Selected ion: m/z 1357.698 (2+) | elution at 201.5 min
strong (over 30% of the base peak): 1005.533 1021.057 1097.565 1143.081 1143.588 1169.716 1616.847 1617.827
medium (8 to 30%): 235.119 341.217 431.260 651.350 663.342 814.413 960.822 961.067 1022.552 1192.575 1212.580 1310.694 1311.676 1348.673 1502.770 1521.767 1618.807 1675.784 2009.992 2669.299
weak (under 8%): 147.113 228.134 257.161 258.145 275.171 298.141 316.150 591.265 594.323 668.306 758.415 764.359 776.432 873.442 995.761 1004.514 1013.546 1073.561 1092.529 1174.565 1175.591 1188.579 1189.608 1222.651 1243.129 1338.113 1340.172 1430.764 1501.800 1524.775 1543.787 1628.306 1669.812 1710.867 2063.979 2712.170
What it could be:
* IDSIPHLNNSTPLVDPSVYGYGVQK isolated at M+1 (prob. 90%)
Modifications: none; Theoretical neutral mass: 2712.3759 Da; Bonds covered: 16 of 24; From protein: Far upstream element-binding protein 3 (FUBP3, Q96I24); Location: 33-57; Organism: Homo sapiens
Peak assignments:
y1: 147.11
int LN: 228.13
int PH: 235.12
y2-H2O: 257.16
y2-NH3: 258.15
y2: 275.17
b3-H2O: 298.14
b3: 316.15
y4: 431.26
y5: 594.32
y6: 651.35
b6: 663.34
b7-H2O: 758.42
b7: 776.43
y7: 814.41
b8-NH3: 873.44
b9: 1004.51
y10: 1097.57
y21++: 1143.08
y21++ isotope: 1143.59
b11-H2O: 1174.57
b11-NH3: 1175.59
b11: 1192.58
y11: 1212.58
y23++: 1243.13
y12: 1311.68
prec-NH3++: 1348.67
b14: 1501.80
y14: 1521.77
b15: 1616.85

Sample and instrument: The sample material stems from Homo sapiens. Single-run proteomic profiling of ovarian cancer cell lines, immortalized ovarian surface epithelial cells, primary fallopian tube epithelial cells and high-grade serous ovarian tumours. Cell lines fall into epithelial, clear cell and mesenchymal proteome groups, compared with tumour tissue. Experimental condition: material: cell line; strain: A2780. Enzyme used for proteolysis: trypsin. Acquired with HCD fragmentation.